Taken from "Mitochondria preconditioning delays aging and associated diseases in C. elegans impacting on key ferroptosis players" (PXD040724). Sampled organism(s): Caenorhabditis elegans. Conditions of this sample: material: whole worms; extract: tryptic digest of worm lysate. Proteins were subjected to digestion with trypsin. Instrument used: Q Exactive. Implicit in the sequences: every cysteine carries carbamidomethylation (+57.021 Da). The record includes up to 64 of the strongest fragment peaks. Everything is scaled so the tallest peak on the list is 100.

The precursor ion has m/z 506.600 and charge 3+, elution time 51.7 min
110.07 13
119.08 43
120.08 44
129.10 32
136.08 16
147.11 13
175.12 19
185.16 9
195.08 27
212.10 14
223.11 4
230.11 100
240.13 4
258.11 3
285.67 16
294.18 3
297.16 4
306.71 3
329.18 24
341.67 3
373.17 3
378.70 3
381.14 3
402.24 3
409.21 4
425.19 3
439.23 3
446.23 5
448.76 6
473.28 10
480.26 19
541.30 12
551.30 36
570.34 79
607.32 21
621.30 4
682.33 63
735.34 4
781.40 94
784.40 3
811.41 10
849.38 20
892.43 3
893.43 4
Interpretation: DASHPLNNVPAGAVR - 99%
Modified residues: none
Elemental formula: C64H104N22O21
Theoretical neutral mass: 1516.7746 Da
Matched intensity: 22%
Bonds covered: 7 of 14
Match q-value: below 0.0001
Protein's organism: Caenorhabditis elegans
Measured neutral mass: 1516.778 Da
Order not shown by the fragments: D1-L6, G12-V14
Interpreted peaks:
570.34 → y6
849.38 → b8
175.12 → y1
285.67 → y6²⁺
110.07 → immonium H
473.28 → y5
735.34 → b7
297.16 → int PAGA
621.30 → b6
425.19 → b8²⁺
439.23 → int PLNN
402.24 → y4
Another precursor seems to contribute: TQVMAASFR, charge 2, m/z 505.76; its peaks: b2 230.11, b3 329.18, y4 480.26, y5 551.30, y6 682.33, y7 781.40